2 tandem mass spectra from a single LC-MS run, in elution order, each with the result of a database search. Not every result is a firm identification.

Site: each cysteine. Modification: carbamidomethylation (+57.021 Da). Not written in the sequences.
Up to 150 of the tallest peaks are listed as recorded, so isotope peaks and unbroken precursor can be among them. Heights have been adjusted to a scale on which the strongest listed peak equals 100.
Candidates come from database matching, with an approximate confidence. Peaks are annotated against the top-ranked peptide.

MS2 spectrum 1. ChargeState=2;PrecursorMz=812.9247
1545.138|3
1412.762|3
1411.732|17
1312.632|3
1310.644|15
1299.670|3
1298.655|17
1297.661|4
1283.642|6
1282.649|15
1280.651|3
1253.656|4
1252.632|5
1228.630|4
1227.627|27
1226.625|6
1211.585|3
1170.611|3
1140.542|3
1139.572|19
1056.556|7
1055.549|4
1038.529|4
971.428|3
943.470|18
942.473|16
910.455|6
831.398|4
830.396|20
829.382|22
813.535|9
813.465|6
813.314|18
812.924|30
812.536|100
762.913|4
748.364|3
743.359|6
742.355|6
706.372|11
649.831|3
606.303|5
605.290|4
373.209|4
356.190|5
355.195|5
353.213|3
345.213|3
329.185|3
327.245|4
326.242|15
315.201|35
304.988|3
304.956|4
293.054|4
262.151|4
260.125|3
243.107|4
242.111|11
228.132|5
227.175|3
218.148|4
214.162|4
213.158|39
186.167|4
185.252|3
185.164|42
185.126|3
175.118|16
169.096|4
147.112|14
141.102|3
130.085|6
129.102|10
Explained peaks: none
Best candidate: unidentified
Several fragments fit a peptide of similar m/z: VILAGNLLSHNTQSR, 2+, precursor 811.95. Ions: 175.118 [y(1)] | 213.158 [b(2)] | 262.151 [y(2)] | 326.242 [b(3)] | 742.355 [y(6)] | 942.473 [y(8)] | 1226.625 [y(11)] | 1297.661 [y(12)]

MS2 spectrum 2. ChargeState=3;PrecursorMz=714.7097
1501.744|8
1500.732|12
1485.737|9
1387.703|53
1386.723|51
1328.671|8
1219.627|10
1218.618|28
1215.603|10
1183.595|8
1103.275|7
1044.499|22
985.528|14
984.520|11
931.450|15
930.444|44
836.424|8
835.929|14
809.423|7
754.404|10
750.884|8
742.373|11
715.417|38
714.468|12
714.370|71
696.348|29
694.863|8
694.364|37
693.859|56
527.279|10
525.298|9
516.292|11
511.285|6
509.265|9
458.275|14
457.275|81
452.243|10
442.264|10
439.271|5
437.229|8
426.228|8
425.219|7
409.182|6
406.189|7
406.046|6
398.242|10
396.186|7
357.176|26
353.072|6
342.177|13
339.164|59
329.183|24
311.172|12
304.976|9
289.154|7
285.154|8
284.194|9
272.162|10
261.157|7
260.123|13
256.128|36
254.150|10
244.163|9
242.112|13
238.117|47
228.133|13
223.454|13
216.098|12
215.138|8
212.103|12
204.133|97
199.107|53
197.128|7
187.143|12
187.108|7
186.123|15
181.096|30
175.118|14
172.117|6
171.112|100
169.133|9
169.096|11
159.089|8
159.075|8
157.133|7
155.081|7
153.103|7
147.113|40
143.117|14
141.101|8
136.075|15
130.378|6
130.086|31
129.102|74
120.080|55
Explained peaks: none
Best candidate: unidentified

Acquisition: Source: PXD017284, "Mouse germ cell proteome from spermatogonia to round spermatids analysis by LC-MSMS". The sample was obtained from Mus musculus. Conditions of this sample: material: male germ cells; fraction: fraction 5. For digestion, trypsin was used. Acquisition: HCD on Q Exactive HF.